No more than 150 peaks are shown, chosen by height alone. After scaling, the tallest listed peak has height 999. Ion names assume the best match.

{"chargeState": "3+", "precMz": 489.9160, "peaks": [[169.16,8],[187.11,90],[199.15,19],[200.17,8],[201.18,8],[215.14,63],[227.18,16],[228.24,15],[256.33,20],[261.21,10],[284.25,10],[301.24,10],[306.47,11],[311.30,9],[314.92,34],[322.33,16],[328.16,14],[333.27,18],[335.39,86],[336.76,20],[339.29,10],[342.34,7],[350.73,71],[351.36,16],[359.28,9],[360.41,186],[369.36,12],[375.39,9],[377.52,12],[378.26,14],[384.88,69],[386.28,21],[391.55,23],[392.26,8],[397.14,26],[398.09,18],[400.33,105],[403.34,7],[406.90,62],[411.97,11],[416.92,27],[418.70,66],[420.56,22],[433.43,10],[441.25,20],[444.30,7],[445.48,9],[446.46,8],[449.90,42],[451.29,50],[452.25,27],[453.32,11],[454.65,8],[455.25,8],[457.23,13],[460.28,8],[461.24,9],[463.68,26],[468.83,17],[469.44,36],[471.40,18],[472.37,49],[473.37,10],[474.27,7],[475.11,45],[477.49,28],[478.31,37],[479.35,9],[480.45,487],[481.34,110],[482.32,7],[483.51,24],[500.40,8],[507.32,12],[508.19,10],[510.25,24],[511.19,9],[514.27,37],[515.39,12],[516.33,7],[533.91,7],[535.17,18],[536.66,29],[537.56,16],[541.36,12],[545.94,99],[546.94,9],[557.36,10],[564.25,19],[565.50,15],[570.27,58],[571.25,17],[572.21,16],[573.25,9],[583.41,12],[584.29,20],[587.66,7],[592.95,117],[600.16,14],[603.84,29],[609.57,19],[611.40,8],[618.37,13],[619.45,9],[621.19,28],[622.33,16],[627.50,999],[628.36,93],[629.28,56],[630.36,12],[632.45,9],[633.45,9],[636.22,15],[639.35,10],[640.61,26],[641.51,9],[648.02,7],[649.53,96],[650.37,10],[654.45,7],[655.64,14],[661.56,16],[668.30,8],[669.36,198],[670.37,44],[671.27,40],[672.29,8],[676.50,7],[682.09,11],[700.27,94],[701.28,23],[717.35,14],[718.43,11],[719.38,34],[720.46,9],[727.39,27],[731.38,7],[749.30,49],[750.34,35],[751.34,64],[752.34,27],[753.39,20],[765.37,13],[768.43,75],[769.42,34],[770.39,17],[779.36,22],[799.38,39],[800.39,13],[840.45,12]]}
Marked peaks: 570.27 y4; 669.36 y5 +V; 335.39 y5^2; 768.43 y6 +V; 384.88 y6^2; 386.28 b3 +KPC(+57.02); 700.27 b6 +NEA; 350.73 b6^2; 799.38 b7 +V; 400.33 b7^2; 514.27 b9^2 +VE; 571.25 y4 13C; 701.28 b6 13C; 769.42 y6 13C; 800.39 b7 13C
Potential peptides:
1. KPC(+57.02)NEAVVEFFK [99%]
Monoisotopic mass: 1466.7228 Da; Error: +2.3 ppm; Intensity explained: 17%

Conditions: Sample from Magallana gigas. Experimental condition: material: gill mitochondria; extract: phosphoprotein-enriched mitochondrial proteins. Digestion of the proteins employed trypsin. Fragments were measured at unit resolution, so match them within 0.5 m/z.